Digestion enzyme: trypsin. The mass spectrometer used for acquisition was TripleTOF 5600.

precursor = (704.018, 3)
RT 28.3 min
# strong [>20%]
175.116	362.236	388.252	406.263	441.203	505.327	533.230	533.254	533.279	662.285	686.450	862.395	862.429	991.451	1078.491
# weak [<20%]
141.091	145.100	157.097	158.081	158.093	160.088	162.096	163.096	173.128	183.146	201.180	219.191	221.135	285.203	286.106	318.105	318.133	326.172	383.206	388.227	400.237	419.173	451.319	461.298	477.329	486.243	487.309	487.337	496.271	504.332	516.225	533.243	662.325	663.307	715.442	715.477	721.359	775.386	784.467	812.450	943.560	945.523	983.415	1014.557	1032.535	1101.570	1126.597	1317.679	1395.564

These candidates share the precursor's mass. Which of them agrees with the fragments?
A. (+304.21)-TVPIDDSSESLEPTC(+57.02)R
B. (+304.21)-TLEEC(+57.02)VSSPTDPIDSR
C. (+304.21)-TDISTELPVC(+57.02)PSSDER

A

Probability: 99%
Assigned peaks: 158.093 is y1-NH3 | 175.116 is y1 | 326.172 is PID internal | 406.263 is b1 | 419.173 is y3-NH3 | 477.329 is a2 | 487.309 is b2-H2O | 505.327 is b2 | 516.225 is y4-NH3 | 533.254 is y4 | 662.285 is y5 | 715.477 is b4 | 775.386 is y6 | 862.395 is y7 | 945.523 is b6 | 991.451 is y8 | 1014.557 is b7-H2O | 1032.535 is b7 | 1078.491 is y9 | 1101.570 is b8-H2O | 1395.564 is y12